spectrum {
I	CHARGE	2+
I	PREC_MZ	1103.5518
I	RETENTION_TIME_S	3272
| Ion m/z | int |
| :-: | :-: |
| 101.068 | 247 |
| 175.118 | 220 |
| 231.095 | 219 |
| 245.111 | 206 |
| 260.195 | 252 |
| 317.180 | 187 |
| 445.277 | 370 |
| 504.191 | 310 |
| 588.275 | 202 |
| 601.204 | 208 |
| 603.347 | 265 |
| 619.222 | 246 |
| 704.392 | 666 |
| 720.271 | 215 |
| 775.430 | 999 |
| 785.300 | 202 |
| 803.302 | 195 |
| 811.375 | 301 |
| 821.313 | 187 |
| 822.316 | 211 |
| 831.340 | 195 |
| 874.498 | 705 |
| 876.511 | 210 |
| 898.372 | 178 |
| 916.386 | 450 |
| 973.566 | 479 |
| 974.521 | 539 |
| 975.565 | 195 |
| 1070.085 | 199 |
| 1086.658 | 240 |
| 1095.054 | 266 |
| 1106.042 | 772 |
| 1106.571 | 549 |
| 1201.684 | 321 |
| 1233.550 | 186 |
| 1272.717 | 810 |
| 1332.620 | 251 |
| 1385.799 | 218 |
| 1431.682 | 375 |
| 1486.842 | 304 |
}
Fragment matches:
231.095 internal-ET
260.195 y2
445.277 y4
504.191 b5
601.204 b6-H2O
603.347 y6
619.222 b6
704.392 y7
720.271 b7
775.430 y8
803.302 b8-H2O
821.313 b8
874.498 y9
916.386 b9-H2O
973.566 y10
1086.658 y11
1095.054 parent-NH3++
1201.684 y12
1233.550 b12
1272.717 y13
1332.620 b13
1385.799 y14
1431.682 b14
1486.842 y15
Sequence: SGETEDTTIADLVVATGTGQIK
Certainty: 0.99
Modified residues: none | Molecular formula: C92H156N24O38 | Calculated mass: 2205.1012 Da | Precursor error: -5.5 ppm | Intensity explained: 65% | Cleavages seen: 14 of 21 | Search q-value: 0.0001 | Protein match: Enolase (eno, G4SXV6) | Observed mass: 2205.089 Da

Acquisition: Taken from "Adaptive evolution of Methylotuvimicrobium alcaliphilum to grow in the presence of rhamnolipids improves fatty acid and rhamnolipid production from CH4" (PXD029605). Organism: Methylotuvimicrobium alcaliphilum 20Z. Sample details: material: cells; medium: Pi medium with methane. Proteolysis: trypsin. Acquisition instrument: 6550 iFunnel Q-TOF LC/MS.